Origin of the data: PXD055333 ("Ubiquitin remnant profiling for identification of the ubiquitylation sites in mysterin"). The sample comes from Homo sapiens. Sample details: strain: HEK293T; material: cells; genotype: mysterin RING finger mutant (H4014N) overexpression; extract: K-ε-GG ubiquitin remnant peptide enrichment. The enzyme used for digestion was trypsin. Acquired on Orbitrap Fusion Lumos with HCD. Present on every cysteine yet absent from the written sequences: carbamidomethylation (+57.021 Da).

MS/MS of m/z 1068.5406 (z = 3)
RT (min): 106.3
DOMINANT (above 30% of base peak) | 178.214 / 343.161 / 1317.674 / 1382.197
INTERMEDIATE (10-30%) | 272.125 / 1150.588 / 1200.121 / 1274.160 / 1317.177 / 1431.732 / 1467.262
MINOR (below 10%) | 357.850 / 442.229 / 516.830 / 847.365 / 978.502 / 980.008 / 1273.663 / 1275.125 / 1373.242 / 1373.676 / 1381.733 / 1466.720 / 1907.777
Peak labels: 1150.588 -> y18(2+) | 1200.121 -> y19(2+) +V | 1273.663 -> y20(2+) +F | 1317.177 -> y21(2+) +S | 272.125 -> b3 +[Acetyl]-ASA | 343.161 -> b4 +A | 442.229 -> b5 +V | 980.008 -> b17(2+) | 1274.160 -> y20(2+) isotope
Proposed peptides:
- [Acetyl]-ASAAVESFVTK[GG]QLDLLELERDAEVEER, 90%
Modified residues: acetylation on the N-terminus and a diglycine remnant of ubiquitin on K11; Elemental formula: C137H223N37O51; Monoisotopic mass: 3202.5994 Da; Bonds covered: 8 of 26; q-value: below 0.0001; Protein match: DNA-binding protein SMUBP-2 (IGHMBP2, P38935); Protein positions: 2-28